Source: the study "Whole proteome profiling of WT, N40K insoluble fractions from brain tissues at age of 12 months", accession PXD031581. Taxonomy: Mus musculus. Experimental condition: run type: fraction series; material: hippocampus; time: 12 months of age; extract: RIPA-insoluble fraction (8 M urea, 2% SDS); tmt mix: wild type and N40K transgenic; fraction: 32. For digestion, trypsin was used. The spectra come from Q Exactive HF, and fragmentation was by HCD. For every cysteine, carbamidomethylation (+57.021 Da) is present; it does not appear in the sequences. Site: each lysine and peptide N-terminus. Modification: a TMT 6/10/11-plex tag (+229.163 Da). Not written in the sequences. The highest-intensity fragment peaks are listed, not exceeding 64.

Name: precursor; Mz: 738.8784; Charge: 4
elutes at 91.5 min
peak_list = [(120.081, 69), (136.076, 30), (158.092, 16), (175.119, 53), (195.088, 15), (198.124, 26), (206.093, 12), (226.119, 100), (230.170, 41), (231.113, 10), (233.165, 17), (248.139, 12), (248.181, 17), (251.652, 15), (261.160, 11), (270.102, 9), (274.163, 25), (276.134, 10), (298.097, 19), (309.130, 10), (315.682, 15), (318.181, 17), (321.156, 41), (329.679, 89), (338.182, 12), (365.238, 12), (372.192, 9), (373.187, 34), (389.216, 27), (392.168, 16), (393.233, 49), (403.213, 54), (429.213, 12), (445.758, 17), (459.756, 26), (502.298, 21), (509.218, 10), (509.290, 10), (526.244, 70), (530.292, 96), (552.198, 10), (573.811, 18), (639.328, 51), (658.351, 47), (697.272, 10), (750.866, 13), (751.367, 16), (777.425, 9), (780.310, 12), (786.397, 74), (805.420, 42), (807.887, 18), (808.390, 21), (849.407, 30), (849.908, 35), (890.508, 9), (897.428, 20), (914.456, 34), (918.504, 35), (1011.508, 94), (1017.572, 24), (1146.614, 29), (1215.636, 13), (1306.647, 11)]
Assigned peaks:
- y1 +R, 175.119
- y2 +Y, 338.182
- y4 +GM, 526.244
- y5 +L, 639.328
- y6 +F, 786.397
- y7 +Q, 914.456
- y8 +P, 1011.508
- b1 +Y, 393.233
- b2 +H, 530.292
- b3 +Q, 658.351
- b3++, 329.679
- b4 +F, 805.420
- b4++, 403.213
- b5 +I, 918.504
- b5++, 459.756
- b6 +V, 1017.572
- b6++, 509.290
- b7 +E, 1146.614
- b7++, 573.811
- b8 +C, 1306.647
- b10++ +HG, 750.866
- b11++ +N, 807.887
- y1-NH3, 158.092
- y2-NH3, 321.156
- y4-NH3, 509.218
- y7-NH3, 897.428
- b12-H2O++, 849.407
- a1, 365.238
- a2, 502.298
- a4, 777.425
- a5, 890.508
- int. HG, 195.088
- int. PQ-CO, 198.124
- int. PQ, 226.119
- int. FI-CO, 233.165
- int. QF-CO, 248.139
- int. FI, 261.160
- int. CH-CO, 270.102
- int. QF, 276.134
- int. CH, 298.097
- int. HGN, 309.130
- int. FLG, 318.181
- int. PQF, 373.187
- int. QFI, 389.216
- F immonium, 120.081
- Y immonium, 136.076
- whole tag, 230.170
- b10++ M+1, 751.367
- b11++ M+1, 808.390
- b12-H2O++ M+1, 849.908
Peptide call: YHQFIVECHGNTLLPQFLGMYR
Match probability: 0.99
Mods: only the fixed ones | Formula: C133[13C]4H203N34[15N]O34S2 | Theoretical neutral mass: 2951.4778 Da | Precursor mass error: +2.3 ppm | Organism: Mus musculus